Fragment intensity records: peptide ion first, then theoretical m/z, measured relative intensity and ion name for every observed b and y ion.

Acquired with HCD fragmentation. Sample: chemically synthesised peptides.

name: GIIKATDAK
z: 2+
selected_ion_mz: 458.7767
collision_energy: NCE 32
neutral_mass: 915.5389
mz: [147.113, 171.113, 218.150, 284.197, 333.177, 373.724, 434.225, 483.329, 505.262, 584.377, 633.357, 699.404, 746.441]
intensity: [36, 21, 100, 7, 9, 15, 12, 12, 57, 6, 69, 36, 36]
label: ["y1", "b2", "y2", "b3", "y3", "y7++", "y4", "b5", "y5", "b6", "y6", "b7", "y7"]

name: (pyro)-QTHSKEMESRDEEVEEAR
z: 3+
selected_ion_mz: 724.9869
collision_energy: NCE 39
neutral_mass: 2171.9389
mz: [175.119, 213.087, 246.156, 350.146, 375.199, 437.178, 504.241, 565.273, 603.310, 610.281, 674.802, 694.315, 721.304, 732.352, 740.323, 785.826, 804.844, 825.356, 861.395, 868.891, 899.881, 912.407, 976.422]
intensity: [61, 11, 100, 84, 16, 35, 13, 8, 27, 52, 8, 8, 7, 17, 49, 11, 54, 7, 21, 64, 8, 100, 27]
label: ["y1", "b2", "y2", "b3", "y3", "b4", "y4", "b5", "y5", "y10++", "y11++", "b6", "b12++", "y6", "y12++", "b13++", "y13++", "b7", "y7", "y14++", "b15++", "y15++", "y8"]

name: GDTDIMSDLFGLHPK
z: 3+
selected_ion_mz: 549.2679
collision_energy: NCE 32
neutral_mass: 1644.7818
mz: [147.113, 173.056, 244.166, 274.103, 349.703, 381.224, 389.130, 406.245, 494.309, 502.214, 507.274, 551.330, 572.795, 629.337, 686.850, 698.398, 737.374, 811.482, 926.509, 1013.541, 1144.582]
intensity: [18, 36, 55, 12, 23, 26, 10, 6, 7, 7, 10, 100, 28, 16, 17, 94, 8, 22, 20, 66, 42]
label: ["y1", "b2", "y2", "b3", "y6++", "y3", "b4", "y7++", "y4", "b5", "y9++", "y5", "y10++", "y11++", "y12++", "y6", "y13++", "y7", "y8", "y9", "y10"]

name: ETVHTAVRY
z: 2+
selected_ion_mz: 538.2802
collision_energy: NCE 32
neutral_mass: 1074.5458
mz: [182.081, 231.098, 338.182, 373.701, 423.235, 437.251, 447.743, 467.225, 473.759, 508.288, 568.273, 609.336, 639.310, 746.394, 845.463]
intensity: [7, 14, 9, 74, 19, 7, 29, 11, 10, 31, 3, 100, 1, 69, 17]
label: ["y1", "b2", "y2", "y6++", "y7++", "y3", "b8++", "b4", "y8++", "y4", "b5", "y5", "b6", "y6", "y7"]

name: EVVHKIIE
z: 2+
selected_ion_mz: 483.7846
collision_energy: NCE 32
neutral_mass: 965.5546
mz: [148.060, 229.118, 261.145, 297.174, 320.195, 328.187, 353.716, 369.729, 410.258, 419.263, 465.246, 502.324, 593.341, 639.382, 706.425, 738.451, 819.509]
intensity: [100, 68, 66, 13, 60, 32, 58, 57, 17, 13, 26, 51, 43, 68, 57, 43, 9]
label: ["y1", "b2", "y2", "b5++", "y5++", "b3", "b6++", "y6++", "b7++", "y7++", "b4", "y4", "b5", "y5", "b6", "y6", "b7"]

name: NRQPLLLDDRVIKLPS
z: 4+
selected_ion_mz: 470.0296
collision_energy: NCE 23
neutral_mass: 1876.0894
mz: [200.109, 203.103, 248.635, 271.151, 305.177, 316.187, 361.719, 385.896, 399.210, 423.591, 444.282, 464.285, 493.636, 496.263, 521.798, 578.340, 591.356, 609.347, 634.882, 691.424, 722.431]
intensity: [3, 20, 15, 2, 10, 3, 7, 3, 61, 5, 1, 7, 7, 1, 17, 57, 2, 18, 100, 3, 4]
label: ["b3++", "y2", "b4++", "b2", "b5++", "y3", "b6++", "y10+++", "b3", "y11+++", "y4", "y8++", "y13+++", "b4", "y9++", "y10++", "b15+++", "b5", "y11++", "y12++", "b6"]